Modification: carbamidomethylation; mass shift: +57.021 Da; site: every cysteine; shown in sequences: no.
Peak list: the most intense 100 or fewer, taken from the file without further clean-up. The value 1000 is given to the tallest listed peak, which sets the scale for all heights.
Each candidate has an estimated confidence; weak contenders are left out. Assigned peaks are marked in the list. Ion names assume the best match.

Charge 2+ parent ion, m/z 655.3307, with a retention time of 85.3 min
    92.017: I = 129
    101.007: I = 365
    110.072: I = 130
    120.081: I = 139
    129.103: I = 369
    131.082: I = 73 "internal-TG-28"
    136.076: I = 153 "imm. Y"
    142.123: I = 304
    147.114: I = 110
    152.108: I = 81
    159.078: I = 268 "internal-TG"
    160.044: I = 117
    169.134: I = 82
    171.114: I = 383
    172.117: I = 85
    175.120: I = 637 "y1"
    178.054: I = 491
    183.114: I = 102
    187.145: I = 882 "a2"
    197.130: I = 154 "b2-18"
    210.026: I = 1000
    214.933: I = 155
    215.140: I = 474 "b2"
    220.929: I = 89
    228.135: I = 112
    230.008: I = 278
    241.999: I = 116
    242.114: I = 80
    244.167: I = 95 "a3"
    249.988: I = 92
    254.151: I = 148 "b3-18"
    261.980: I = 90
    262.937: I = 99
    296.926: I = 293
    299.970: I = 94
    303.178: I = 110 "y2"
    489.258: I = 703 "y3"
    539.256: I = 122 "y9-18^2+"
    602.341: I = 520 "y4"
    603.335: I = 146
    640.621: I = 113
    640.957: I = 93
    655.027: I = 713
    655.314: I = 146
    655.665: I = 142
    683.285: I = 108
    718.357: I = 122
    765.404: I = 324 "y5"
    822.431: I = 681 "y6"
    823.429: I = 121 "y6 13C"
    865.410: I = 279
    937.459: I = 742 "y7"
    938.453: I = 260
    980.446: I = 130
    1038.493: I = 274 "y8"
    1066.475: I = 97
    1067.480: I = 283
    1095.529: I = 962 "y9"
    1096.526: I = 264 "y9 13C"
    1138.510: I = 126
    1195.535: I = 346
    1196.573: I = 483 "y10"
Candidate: LTGTN[Deamidated]GYIWQR
Match probability: 0.99
PTMs: deamidation on N5 | Elemental formula: C59H88N16O18 | Precursor mass error: +0.5 ppm | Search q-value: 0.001 | Precursor neutral mass: 1308.647 Da | Residues the ladder does not order: none

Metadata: The peptides result from digestion with trypsin. The instrument was Q Exactive.